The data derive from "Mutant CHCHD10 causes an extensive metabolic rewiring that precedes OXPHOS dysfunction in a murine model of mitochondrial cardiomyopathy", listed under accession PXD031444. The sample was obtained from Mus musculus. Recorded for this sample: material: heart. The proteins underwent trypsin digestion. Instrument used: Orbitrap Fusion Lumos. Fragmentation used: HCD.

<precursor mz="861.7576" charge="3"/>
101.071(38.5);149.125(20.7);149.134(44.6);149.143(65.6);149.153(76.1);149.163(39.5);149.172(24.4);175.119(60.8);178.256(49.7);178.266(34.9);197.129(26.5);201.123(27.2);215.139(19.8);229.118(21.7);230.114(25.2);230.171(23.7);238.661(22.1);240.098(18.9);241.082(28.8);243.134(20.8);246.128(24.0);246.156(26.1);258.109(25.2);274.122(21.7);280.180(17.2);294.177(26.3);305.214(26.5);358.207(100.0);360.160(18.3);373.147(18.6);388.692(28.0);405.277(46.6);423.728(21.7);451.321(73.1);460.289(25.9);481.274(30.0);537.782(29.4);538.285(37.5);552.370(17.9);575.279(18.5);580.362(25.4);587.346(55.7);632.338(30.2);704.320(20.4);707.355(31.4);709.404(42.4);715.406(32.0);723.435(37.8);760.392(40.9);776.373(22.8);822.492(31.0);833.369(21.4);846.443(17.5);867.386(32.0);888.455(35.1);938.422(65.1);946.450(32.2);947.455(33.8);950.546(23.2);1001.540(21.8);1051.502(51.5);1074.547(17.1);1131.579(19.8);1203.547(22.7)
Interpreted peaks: y1 +R = 175.119; y2 +A = 246.156; y4 +TI = 460.289; y6 +GD = 632.338; y7 +Q = 760.392; y8 +Q = 888.455; y9 +L = 1001.540; b4 = 707.355; b5 +C(+57.02) = 867.386; b6 +A = 938.422; b7 +I = 1051.502; immonium Q = 101.071; tag ion = 305.214
Sequence: (+304.21)-DTGEC(+57.02)AIC(+57.02)LEELQQGDTIAR
Reliability: 90%
PTMs: a TMTpro tag on the N-terminus, carbamidomethylation on C5 and carbamidomethylation on C8
Monoisotopic mass: 2582.2277 Da
Mass error: +9.0 ppm
Intensity explained: 23%
Species: Mus musculus